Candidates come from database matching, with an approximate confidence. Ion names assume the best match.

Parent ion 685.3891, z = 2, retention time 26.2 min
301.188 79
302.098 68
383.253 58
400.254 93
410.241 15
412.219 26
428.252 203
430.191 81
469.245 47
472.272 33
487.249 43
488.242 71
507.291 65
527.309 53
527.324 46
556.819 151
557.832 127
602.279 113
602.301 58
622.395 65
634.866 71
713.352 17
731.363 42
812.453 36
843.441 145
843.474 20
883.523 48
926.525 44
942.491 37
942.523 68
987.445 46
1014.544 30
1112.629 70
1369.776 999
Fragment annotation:
  301.19 y3 +GPK
  487.25 y5 +GE
  602.28 y6 +N[Deamidated]
  843.44 y8 +LK
  942.52 y9 +V
  507.29 y10++ +A
  1112.63 y11 +V
  556.82 y11++
  634.87 y13++ +GV
  428.25 b5
  527.32 b6 +V
  883.52 b9 +LKN[Deamidated]
  412.22 y4-H2O
  469.25 y5-H2O
  713.35 y7-NH3
  410.24 b5-H2O
  622.40 b7-H2O
  400.25 a5
  1369.78 precursor
  302.10 internal-N[Deamidated]GE
  430.19 internal-KN[Deamidated]GE
Best match: TGVVAVLKN[Deamidated]GEGPK (prob. 99%)
Modifications: deamidation on N9; Error: +1.7 ppm; Matched intensity: 79%; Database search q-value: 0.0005; Taxon: Caulobacter vibrioides; Observed mass: 1368.764 Da; Stretches of unproven order: G2-V3, L7-K8, G10-E11, G12-K14

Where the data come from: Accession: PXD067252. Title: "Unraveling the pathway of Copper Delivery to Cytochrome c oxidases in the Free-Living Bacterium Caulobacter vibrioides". The material is from Caulobacter vibrioides NA1000. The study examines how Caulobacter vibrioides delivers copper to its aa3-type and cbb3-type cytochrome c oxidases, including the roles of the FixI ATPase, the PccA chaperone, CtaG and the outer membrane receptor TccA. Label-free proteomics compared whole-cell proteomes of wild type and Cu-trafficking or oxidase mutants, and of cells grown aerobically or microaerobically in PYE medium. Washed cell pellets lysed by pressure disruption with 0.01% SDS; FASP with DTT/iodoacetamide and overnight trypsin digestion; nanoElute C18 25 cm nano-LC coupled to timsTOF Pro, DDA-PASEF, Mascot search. Protein cleavage by trypsin. Instrument of acquisition: timsTOF Pro.